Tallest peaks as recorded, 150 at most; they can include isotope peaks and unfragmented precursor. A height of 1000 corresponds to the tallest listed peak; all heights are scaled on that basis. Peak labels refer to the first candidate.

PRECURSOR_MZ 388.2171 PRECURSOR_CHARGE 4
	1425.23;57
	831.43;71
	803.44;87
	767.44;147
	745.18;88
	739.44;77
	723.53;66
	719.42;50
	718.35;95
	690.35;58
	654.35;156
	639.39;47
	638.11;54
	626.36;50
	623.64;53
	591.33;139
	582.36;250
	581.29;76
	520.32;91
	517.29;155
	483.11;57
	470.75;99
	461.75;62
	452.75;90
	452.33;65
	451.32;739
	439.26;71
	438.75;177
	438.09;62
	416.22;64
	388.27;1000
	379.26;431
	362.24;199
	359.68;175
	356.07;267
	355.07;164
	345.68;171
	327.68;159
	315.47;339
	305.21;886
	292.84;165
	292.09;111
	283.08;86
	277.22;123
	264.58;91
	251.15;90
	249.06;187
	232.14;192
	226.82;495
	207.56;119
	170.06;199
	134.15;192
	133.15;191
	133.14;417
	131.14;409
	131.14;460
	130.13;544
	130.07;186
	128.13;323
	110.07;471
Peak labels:
m/z 451.32: y(1) +K[TMTpro]
m/z 582.36: y(2) +M
m/z 719.42: y(3) +H
m/z 581.29: b(2) +[TMTpro]-M[Oxidation]E
m/z 718.35: b(3) +H
m/z 359.68: b(3)++
m/z 831.43: b(4) +L
m/z 416.22: b(4)++
m/z 517.29: b(2)-CH4SO
m/z 654.35: b(3)-CH4SO
m/z 767.44: b(4)-CH4SO
m/z 690.35: a(3)
m/z 803.44: a(4)
m/z 110.07: imm. H
m/z 305.21: whole tag
m/z 128.13: tag reporter
m/z 130.13: tag reporter
m/z 131.14: tag reporter
m/z 131.14: tag reporter
m/z 133.14: tag reporter
m/z 133.15: tag reporter
m/z 134.15: tag reporter
m/z 452.33: y(1) iso1
Assignment: [TMTpro]-M[Oxidation]EHLHMK[TMTpro]
Est. probability: 0.99
Other candidates: n/a
Molecular formula: C55[13C]14H114N14[15N]4O17S2; Calculated monoisotopic mass: 1548.8402 Da; Precursor mass error: -0.6 ppm; Cleavages seen: 5 of 6; Observed mass: 1548.839 Da; Order not shown by the fragments: M1-E2

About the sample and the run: Protein digestion was performed with trypsin. The experiment used Orbitrap Fusion Lumos as its mass spectrometer.